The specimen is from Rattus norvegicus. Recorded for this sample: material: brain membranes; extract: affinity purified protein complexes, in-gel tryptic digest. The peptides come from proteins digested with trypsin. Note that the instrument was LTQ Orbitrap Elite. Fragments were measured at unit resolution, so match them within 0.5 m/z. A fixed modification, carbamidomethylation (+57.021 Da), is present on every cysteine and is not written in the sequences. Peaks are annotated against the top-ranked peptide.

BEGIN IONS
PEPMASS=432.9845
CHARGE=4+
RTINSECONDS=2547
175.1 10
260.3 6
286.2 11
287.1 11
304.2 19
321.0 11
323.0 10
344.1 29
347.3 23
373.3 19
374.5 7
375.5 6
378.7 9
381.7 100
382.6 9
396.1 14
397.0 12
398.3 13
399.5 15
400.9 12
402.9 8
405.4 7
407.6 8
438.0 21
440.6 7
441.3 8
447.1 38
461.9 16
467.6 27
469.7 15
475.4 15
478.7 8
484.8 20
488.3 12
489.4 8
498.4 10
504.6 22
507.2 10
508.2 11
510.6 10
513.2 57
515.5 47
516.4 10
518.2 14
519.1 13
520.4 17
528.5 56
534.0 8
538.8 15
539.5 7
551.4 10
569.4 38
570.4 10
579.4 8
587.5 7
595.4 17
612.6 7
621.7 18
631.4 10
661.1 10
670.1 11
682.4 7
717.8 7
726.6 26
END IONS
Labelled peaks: [(260.3, "y2+"), (373.3, "y3+"), (381.7, "y9+++"), (441.3, "b4-NH3+"), (447.1, "y7++"), (488.3, "y4+"), (515.5, "y8++"), (528.5, "b13+++"), (569.4, "b5-H2O+"), (570.4, "b5-H2O+ isotope"), (587.5, "b5+"), (682.4, "b6-H2O+")]
Peptide call: EAEKELHEKFDLLK
Estimated probability: 99%
Modifications: none | Chemical formula: C78H125N19O25 | Calculated mass: 1727.9094 Da | Source protein: Septin-11 (Septin11, B3GNI6) | Protein positions: 358-371 | Taxon: Rattus norvegicus